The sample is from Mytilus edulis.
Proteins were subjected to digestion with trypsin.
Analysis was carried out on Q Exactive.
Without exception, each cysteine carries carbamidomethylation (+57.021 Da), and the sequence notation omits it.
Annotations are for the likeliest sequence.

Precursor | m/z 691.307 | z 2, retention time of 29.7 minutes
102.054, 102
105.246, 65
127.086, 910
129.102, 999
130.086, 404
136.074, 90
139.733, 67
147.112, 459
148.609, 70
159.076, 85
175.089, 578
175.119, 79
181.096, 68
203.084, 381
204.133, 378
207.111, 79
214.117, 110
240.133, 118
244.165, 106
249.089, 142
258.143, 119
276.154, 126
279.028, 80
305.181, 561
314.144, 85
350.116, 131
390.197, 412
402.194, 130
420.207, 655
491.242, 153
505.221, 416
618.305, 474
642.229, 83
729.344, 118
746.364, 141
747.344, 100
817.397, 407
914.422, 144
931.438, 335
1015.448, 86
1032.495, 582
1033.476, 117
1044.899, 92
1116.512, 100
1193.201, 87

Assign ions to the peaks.
147.112 [y1+]; 276.154 [y2+]; 390.197 [y3+]; 505.221 [y4+]; 618.305 [y5+]; 746.364 [y6+]; 817.397 [y7+]; 931.438 [y8+]; 1032.495 [y9+]; 203.084 [b2+]; 350.116 [b3+]; 129.102 [y1-H2O+]; 130.086 [y1-NH3+]; 258.143 [y2-H2O+]; 729.344 [y6-NH3+]; 914.422 [y8-NH3+]; 175.089 [a2+]; 249.089 [M[Oxidation]T internal]; 314.144 [NAQ internal]; 102.054 [immonium E]

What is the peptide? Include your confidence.
AMM[Oxidation]TNAQLDNEK
Confidence: firm

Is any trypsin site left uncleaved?
No.

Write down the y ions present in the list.
y1, y2, y3, y4, y5, y6, y7, y8 and y9.